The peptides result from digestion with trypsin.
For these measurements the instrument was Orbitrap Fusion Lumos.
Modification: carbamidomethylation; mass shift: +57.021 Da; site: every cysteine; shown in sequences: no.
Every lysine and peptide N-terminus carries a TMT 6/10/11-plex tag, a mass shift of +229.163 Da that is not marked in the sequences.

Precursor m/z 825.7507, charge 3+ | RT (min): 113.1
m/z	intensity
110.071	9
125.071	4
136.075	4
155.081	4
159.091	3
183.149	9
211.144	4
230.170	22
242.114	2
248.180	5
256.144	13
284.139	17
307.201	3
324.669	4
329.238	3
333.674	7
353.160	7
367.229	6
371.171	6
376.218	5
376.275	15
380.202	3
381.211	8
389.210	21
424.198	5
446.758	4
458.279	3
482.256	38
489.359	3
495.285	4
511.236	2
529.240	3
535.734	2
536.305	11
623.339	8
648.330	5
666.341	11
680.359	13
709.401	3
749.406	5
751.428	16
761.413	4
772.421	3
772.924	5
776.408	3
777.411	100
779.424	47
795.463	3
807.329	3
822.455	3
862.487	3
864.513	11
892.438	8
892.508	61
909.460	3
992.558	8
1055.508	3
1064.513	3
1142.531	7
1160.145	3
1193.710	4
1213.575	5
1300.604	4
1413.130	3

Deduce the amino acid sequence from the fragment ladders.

At charge 3+, a precursor m/z of 825.7507 gives a neutral mass of 2474.230 Da.

y series, C-terminal residue first, counted from water plus a proton (19.018):
y1 376.275: +357.257 = K(+229.16)
y2 536.305: +160.030 = C(+57.02)
y3 623.339: +87.034 = S
y4 680.359: +57.020 = G
y5 777.411: +97.052 = P
y6 892.438: +115.027 = D
y7 1055.508: +163.070 = Y
y8 1142.531: +87.023 = S
y9 1213.575: +71.044 = A
y10 1300.604: +87.029 = S
From the last y ion to the intact peptide (MH+): 1174.63 = an unassigned stretch

b ladder, read from the N-terminal end, beginning with a proton (1.007):
b1 367.229: +366.222 = H with the terminal +229.16
b2 482.256: +115.027 = D
b4 666.341: +184.085 = a gap that could be P + S
b5 779.424: +113.083 = L/I
b6 892.508: +113.084 = L/I

The complement of y 1300.604 lies 283.13 from b 892.508: a gap that could be P + W

Together the steps give HD[184.085 Da]LL[283.13 Da]SASYDPGSCK, with each open stretch written as its mass. Each L may be isoleucine.

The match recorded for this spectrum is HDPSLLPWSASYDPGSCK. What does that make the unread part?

PS accounts for the 184.085 gap (calc. 184.085).
PW accounts for the 283.13 gap (calc. 283.132).
Whole peptide: calculated 2474.231 Da, measured 2474.230.

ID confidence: confident
Peak assignments: y5 = 777.411, b6 = 892.508, b5 = 779.424, b2 = 482.256, cleaved tag = 230.170, y5^2 = 389.210, int(PW) = 284.139, a5 = 751.428, y1 = 376.275, y4 = 680.359, int(PW-28) = 256.144, b4 = 666.341, a6 = 864.513, y2 = 536.305, immonium H = 110.071, int(LP-28) = 183.149, y3 = 623.339, b5-18^2 = 381.211, y6 = 892.438, int(PWS-18) = 353.160, b4^2 = 333.674, y8 = 1142.531, b1 = 367.229, int(PWS) = 371.171, y9 = 1213.575, b4-18 = 648.330, b5-18 = 761.413, y10 = 1300.604, int(LP) = 211.144, immonium Y = 136.075, b7^2 = 495.285, b6^2 = 446.758, b4-18^2 = 324.669, int(PG) = 155.081, int(PWSAS) = 529.240, y7 = 1055.508, immonium W = 159.091, y5-18^2 = 380.202, int(PGS) = 242.114